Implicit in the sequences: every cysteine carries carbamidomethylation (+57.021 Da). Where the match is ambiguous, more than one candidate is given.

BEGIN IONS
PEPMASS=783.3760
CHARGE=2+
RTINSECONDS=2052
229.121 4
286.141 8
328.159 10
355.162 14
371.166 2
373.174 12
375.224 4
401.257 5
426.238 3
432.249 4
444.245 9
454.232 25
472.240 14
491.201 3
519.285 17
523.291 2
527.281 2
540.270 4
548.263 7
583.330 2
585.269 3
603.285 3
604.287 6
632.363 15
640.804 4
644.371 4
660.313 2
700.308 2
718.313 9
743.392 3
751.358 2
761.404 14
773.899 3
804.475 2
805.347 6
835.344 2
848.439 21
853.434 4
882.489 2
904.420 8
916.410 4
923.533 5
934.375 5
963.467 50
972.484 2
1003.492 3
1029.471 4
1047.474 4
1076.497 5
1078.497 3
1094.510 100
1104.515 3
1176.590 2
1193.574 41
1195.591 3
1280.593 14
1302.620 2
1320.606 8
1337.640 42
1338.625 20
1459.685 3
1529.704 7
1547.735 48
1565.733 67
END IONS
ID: DLGSVMDSELSGDLK
Probability correct: 0.99
Competing matches: nothing close
PTMs: none | Molecular formula: C64H108N16O27S | Calculated monoisotopic mass: 1564.7291 Da | Mass error: +5.4 ppm | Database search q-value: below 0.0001 | Order not shown by the fragments: D1-L2, D13-K15
Peak identities: 375.224 (y(3)), 432.249 (y(4)), 519.285 (y(5)), 632.363 (y(6)), 761.404 (y(7)), 848.439 (y(8)), 963.467 (y(9)), 1094.510 (y(10)), 1193.574 (y(11)), 1280.593 (y(12)), 640.804 (y(12) 2+), 1337.640 (y(13)), 229.121 (b(2)), 286.141 (b(3)), 373.174 (b(4)), 472.240 (b(5)), 603.285 (b(6)), 718.313 (b(7)), 805.347 (b(8)), 934.375 (b(9)), 1047.474 (b(10)), 743.392 (y(7)-H2O), 1076.497 (y(10)-H2O), 1320.606 (y(13)-NH3), 660.313 (y(13)-H2O 2+), 355.162 (b(4)-H2O), 454.232 (b(5)-H2O), 585.269 (b(6)-H2O), 700.308 (b(7)-H2O), 1029.471 (b(10)-H2O), 444.245 (a(5)), 1565.733 (precursor)

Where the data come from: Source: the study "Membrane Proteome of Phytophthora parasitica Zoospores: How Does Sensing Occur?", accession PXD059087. The specimen is from Phytophthora nicotianae. Conditions of this sample: material: zoospore flagella membrane fraction; time: zoospore stage; medium: V8 liquid medium, then 2% water agar for 7 days, zoospores released in water; extract: membrane-enriched (Mem-PER), SDS-PAGE gel band in-gel tryptic digest. The digest was prepared with trypsin. For these measurements the instrument was timsTOF Pro.